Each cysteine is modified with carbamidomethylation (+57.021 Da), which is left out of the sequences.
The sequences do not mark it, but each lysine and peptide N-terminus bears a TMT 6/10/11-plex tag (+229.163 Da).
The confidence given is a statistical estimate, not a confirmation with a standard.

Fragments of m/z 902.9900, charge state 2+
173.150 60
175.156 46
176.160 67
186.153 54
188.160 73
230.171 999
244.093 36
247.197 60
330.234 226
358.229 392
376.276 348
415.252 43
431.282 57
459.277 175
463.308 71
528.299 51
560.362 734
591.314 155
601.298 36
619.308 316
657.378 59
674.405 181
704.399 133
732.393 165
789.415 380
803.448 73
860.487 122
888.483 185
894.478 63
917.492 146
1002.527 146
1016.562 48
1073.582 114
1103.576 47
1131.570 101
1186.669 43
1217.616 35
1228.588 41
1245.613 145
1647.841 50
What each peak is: y1 +K (376.276); y2 +S (463.308); y3 +P (560.362); y4 +N (674.405); y5 +E (803.448); y6 +N (917.492); y7 +V (1016.562); y8 +G (1073.582); y9 +L (1186.669); b1 +Q (358.229); b2 +T (459.277); b3 +C (619.308); b4 +L (732.393); b5 +G (789.415); b6 +V (888.483); b7 +N (1002.527); b8 +E (1131.570); b9 +N (1245.613); y4-NH3 (657.378); b3-H2O (601.298); b9-NH3 (1228.588); a1 (330.234); a2 (431.282); a3 (591.314); a4 (704.399); a6 (860.487); a8 (1103.576); a9 (1217.616); p-NH3^2 (894.478); int(NE) (244.093); whole tag (230.171)
Candidate: QTCLGVNENPSK
Est. probability: 0.99
Modified residues: only the fixed ones
Molecular formula: C70[13C]8H131N19[15N]2O25S
Theoretical neutral mass: 1803.9555 Da
Share of listed intensity explained: 92%
Bond coverage: 11 of 11
Protein match: Protein phosphatase 1 regulatory subunit 3A (Ppp1r3a, Q99MR9)
Residues: 506-517
Species: Mus musculus
Measured neutral mass: 1803.965 Da

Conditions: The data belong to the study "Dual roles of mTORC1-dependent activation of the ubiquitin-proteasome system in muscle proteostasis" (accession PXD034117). Biological source: Mus musculus. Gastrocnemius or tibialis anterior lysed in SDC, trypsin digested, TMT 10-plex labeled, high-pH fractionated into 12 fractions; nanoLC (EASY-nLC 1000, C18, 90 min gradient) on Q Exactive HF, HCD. Sample conditions: material: skeletal muscle. Protein digestion was performed with trypsin. Instrument used: Q Exactive HF.